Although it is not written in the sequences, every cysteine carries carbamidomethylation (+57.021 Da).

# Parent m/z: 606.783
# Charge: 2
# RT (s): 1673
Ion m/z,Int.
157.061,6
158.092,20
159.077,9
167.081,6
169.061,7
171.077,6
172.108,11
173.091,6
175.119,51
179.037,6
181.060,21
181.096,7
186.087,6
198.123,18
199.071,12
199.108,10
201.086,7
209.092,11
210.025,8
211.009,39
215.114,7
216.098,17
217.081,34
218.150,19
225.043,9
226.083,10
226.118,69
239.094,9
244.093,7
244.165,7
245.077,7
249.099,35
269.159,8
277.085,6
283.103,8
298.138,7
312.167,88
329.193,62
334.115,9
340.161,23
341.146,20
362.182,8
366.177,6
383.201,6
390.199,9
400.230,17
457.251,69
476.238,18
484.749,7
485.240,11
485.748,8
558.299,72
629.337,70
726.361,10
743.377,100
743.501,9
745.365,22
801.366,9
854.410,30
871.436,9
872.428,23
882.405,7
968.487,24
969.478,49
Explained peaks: 175.119 -> y(1) +R | 329.193 -> y(3) +PG | 400.230 -> y(4) +A | 457.251 -> y(5) +G | 558.299 -> y(6) +T | 629.337 -> y(7) +A | 743.377 -> y(8) +N | 872.428 -> y(9) +Q[Deamidated] | 969.478 -> y(10) +P | 485.240 -> y(10)^2+ | 244.093 -> b(2) +NE | 341.146 -> b(3) +P | 158.092 -> y(1)-17 | 215.114 -> y(2)-17 | 312.167 -> y(3)-17 | 383.201 -> y(4)-17 | 854.410 -> y(9)-18 | 476.238 -> y(10)-18^2+ | 226.083 -> b(2)-18 | 216.098 -> a(2) | 159.077 -> internal TG | 173.091 -> internal AT | 186.087 -> internal NA | 226.118 -> internal GAP
Rank 1: NEPQ[Deamidated]NATGAPGR 90%; N[Deamidated]EPQNATGAPGR 5%
Elemental formula: C48H77N17O20 | Theoretical neutral mass: 1211.5531 Da | Protein's organism: Homo sapiens | Stretches of unproven order: N1-E2, P10-G11

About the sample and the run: The sample was obtained from Homo sapiens. The sample: strain: HEK-293; material: cells; method: Q Exactive shotgun LC-MS/MS. Proteolysis: trypsin. Fragmentation used: HCD.